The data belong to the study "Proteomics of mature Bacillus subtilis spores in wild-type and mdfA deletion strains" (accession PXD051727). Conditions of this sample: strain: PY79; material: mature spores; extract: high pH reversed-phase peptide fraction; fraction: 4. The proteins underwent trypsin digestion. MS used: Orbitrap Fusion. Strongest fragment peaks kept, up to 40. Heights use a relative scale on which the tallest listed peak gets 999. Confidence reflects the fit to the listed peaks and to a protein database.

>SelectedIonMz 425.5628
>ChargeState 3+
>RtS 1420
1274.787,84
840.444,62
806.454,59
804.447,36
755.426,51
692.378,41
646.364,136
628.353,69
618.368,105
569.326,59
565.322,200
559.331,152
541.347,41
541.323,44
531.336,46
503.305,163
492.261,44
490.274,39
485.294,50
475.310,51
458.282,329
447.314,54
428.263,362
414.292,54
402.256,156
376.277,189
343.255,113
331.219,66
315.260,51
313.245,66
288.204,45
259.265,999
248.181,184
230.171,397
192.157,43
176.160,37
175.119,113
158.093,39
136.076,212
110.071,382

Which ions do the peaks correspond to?
y1 +R 175.12, y2 +I 288.20, y4 +GM[Oxidation] 492.26, b1 +[TMT6plex]-L 343.26, b2 +D 458.28, b3 +T 559.33, b4 +S 646.36, b6 +HG 840.44, y1-NH3 158.09, y4-CH4SO 428.26, y5-CH4SO 565.32, b3-H2O 541.32, b4-H2O 628.35, a1 315.26, a3 531.34, a4 618.37, imm(H) 110.07, tag ion 230.17

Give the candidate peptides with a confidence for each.
[TMT6plex]-LDTSHGM[Oxidation]IR (prob. 0.99)

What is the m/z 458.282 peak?
m/z 458.282 is identified as b2, representing the first 2 residues (LD), charge 1+.